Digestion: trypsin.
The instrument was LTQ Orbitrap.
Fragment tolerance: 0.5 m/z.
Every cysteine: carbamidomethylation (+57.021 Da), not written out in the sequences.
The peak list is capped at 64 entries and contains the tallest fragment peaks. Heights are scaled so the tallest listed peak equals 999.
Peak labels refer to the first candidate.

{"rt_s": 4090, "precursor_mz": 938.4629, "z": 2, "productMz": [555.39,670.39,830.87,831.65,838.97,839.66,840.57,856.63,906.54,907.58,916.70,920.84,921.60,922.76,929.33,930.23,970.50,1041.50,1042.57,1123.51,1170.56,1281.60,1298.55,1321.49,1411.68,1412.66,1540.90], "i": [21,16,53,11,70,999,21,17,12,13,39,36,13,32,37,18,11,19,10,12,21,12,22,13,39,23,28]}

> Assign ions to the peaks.
839.66 is y15 2+; 1411.68 is y13; 929.33 is precursor-H2O 2+; 1540.90 is y14; 1412.66 is y13 iso1; 1298.55 is y12; 555.39 is y5; 1170.56 is y11; 670.39 is y6

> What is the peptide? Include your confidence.
TPHEIQEANSVDMSALK[Label:13C(6)]
Match probability: 99%

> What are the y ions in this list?
y5, y6, y11, y12, y13, y14 and y15.

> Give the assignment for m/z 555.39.
m/z 555.39 is assigned as y5, that is, the last 5 residues (MSALK), charge 1+.

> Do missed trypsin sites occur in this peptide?
No missed sites.

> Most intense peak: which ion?
At m/z 839.66: y15 2+, corresponding to the last 15 residues (HEIQEANSVDMSALK), charge 2+.